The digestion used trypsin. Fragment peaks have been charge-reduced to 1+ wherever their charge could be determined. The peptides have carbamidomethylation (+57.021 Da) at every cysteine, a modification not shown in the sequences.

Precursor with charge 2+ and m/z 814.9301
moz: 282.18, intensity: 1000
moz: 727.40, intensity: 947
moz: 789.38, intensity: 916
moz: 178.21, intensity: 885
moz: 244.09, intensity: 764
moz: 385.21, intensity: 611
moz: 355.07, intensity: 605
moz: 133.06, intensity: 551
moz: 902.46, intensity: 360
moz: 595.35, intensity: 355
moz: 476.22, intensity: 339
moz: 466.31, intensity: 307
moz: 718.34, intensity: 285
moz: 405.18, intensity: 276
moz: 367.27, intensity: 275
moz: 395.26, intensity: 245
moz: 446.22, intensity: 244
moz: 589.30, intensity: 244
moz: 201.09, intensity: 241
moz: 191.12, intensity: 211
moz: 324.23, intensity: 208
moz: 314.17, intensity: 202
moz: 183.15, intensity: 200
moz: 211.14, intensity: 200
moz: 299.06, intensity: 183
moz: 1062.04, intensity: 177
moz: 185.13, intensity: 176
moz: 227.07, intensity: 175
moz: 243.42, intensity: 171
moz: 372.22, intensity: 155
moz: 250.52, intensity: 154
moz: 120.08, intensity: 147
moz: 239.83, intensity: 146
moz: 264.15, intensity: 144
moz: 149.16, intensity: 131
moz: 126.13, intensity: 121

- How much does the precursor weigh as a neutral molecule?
  The m/z less the proton mass (1.00728), all multiplied by 2, is 1627.846 Da.

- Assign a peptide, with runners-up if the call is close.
  * AFADALEAIPLALAEN [99%]

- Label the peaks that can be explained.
  133.06 y(1), 446.22 y(4), 727.40 y(7), 405.18 b(4), 476.22 b(5), 589.30 b(6), 718.34 b(7), 789.38 b(8), 902.46 b(9), 244.09 y(2)-H2O, 191.12 a(2), 183.15 internal IP-CO, 185.13 internal AL, 201.09 internal EA, 211.14 internal IP, 282.18 internal AIP, 314.17 internal ALE, 324.23 internal IPL, 385.21 internal ALEA, 120.08 F immonium

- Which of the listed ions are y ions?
  y1, y4 and y7.

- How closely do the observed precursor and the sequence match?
  We calculate m/z 814.9301, so the error is -0.1 ppm.